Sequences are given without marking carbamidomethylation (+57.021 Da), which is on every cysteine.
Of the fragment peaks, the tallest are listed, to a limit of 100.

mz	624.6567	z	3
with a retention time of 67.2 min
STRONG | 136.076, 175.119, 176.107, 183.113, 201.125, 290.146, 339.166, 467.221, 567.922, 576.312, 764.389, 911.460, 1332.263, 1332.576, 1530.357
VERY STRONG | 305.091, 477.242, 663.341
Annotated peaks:
136.076  Imm-Y
175.119  y1+
201.125  a2+
339.166  b3-H2O+
467.221  b4-H2O+
477.242  y4+
576.312  y5+
663.341  y6+
764.389  y7+
911.460  y8+
Best match: EVQQYLSLFTSVSSQR [90%]
Modifications: none; Formula: C82H130N22O28; Intensity explained: 64%; Bonds covered: 6 of 15; Protein match: N-acetyltransferase domain-containing protein (SMACR_01258, A0A8S8ZUM6); Residues: 65-80; Organism: Sordaria macrospora; Observed mass: 1870.948 Da; Order not shown by the fragments: E1-L8, S13-Q15

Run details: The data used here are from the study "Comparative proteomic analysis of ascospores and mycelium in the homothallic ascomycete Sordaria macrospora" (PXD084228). This one is from Sordaria macrospora. Peptides were produced with trypsin as the protease. The fragmentation method was HCD, and the measurements were made on Q Exactive HF.